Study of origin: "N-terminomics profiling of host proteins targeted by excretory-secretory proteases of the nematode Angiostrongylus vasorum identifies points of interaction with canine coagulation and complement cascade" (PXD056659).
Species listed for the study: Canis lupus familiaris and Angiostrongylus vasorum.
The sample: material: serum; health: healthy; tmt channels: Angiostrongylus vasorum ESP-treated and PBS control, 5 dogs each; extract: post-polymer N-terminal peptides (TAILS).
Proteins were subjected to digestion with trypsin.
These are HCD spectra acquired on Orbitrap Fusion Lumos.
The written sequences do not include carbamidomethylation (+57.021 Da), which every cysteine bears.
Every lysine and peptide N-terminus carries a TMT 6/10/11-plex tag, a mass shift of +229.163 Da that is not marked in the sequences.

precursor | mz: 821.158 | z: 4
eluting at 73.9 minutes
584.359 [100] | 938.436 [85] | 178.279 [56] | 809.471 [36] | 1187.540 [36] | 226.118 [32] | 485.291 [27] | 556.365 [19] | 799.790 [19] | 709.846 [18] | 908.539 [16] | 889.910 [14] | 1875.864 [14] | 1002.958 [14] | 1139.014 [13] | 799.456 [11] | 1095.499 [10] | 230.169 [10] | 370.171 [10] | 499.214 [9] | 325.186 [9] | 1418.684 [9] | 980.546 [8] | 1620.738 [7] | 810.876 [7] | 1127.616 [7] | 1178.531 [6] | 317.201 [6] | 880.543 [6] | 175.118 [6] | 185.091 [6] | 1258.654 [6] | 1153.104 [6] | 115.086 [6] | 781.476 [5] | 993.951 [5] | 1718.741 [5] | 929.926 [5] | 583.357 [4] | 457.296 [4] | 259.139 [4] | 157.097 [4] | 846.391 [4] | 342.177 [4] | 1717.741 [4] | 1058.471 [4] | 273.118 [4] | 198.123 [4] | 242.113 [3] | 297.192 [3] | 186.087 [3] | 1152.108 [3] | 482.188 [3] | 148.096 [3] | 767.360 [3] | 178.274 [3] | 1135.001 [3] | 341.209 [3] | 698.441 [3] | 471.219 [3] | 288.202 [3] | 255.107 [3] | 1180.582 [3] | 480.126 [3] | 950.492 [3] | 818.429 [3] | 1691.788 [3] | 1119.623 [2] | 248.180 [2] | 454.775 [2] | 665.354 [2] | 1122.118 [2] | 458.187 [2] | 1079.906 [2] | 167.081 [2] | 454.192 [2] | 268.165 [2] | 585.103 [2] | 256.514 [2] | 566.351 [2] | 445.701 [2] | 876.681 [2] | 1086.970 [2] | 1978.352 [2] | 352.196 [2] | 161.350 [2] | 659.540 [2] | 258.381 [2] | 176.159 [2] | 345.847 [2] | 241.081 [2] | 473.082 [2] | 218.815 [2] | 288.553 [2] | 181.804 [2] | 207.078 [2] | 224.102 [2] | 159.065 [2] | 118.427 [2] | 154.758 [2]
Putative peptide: SPAVPQVPSGQEPSASDCMFGNGKGYR 0.95
Modified residues: only the fixed ones; Elemental formula: C135[13C]8H223N37[15N]2O45S2; Cleavage: one end was not made by the enzyme
Fragment ions:
| m/z | ion |
|---|---|
| 175.118 | y1 |
| 980.546 | y7 |
| 1127.616 | y8 |
| 1258.654 | y9 |
| 1418.684 | y10 |
| 709.846 | y10^2 |
| 767.360 | y11^2 |
| 1620.738 | y12 |
| 810.876 | y12^2 |
| 1691.788 | y13 |
| 846.391 | y13^2 |
| 889.910 | y14^2 |
| 1875.864 | y15 |
| 938.436 | y15^2 |
| 1002.958 | y16^2 |
| 1095.499 | y18^2 |
| 1139.014 | y19^2 |
| 1187.540 | y20^2 |
| 317.201 | b1 |
| 485.291 | b3 |
| 584.359 | b4 |
| 809.471 | b6 |
| 908.539 | b7 |
| 929.926 | y15-17^2 |
| 993.951 | y16-18^2 |
| 1058.471 | y17-17^2 |
| 1178.531 | y20-18^2 |
| 566.351 | b4-18 |
| 457.296 | a3 |
| 556.365 | a4 |
| 781.476 | a6 |
| 880.543 | a7 |
| 157.097 | int. PS-28 |
| 167.081 | int. PS-18 |
| 185.091 | int. PS |
| 186.087 | int. GQ |
| 198.123 | int. PQ-28 |
| 224.102 | int. PSG-18 |
| 226.118 | int. PQ |
| 242.113 | int. PSG |
| 255.107 | int. SGQ-18 |
| 268.165 | int. PAV |
| 273.118 | int. SGQ |
| 325.186 | int. VPQ |
| 370.171 | int. PSGQ |
| 458.187 | int. PSASD |
| 499.214 | int. PSGQE |
| 230.169 | intact tag |